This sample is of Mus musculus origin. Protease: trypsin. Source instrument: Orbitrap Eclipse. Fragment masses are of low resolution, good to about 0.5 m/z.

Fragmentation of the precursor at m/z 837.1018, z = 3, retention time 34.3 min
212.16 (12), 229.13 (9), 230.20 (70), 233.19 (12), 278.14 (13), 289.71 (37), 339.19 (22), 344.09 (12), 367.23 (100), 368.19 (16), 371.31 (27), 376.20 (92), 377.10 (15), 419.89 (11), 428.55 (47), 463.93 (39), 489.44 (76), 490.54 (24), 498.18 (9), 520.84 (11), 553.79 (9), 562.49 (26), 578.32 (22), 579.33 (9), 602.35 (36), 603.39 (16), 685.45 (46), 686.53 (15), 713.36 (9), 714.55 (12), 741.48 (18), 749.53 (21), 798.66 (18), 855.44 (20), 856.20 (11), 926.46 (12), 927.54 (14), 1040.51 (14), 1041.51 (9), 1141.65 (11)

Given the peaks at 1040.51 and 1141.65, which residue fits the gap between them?
The step is 101.14; threonine (T) has residue mass 101.05 and matches it.

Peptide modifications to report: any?
Yes, the following: a TMT 6/10/11-plex tag on the N-terminus, oxidation on M14 and a TMT 6/10/11-plex tag on K17.

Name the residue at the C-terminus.
K, lysine.

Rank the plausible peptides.
(tmt)-HPNYNANTYNNDIM(ox)LIK(tmt)
Confidence: 99%
Could also be: n/a

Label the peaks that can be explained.
b3++	289.71
a1	339.19
b1	367.23
b1 iso1	368.19
b4++	371.31
y1	376.20
y1 iso1	377.10
b5++	428.55
b6++	463.93
y2	489.44
y2 iso1	490.54
b7++	520.84
b8-H2O++	562.49
b3	578.32
b3 iso1	579.33
y3	602.35
a4	713.36
b4	741.48
y4	749.53
b5	855.44
b6	926.46
b7	1040.51
b7 iso1	1041.51
b8	1141.65

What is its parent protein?
trypsin (Prss3b, Q9CPN9), residues 97 to 113.

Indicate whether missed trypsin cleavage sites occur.
No.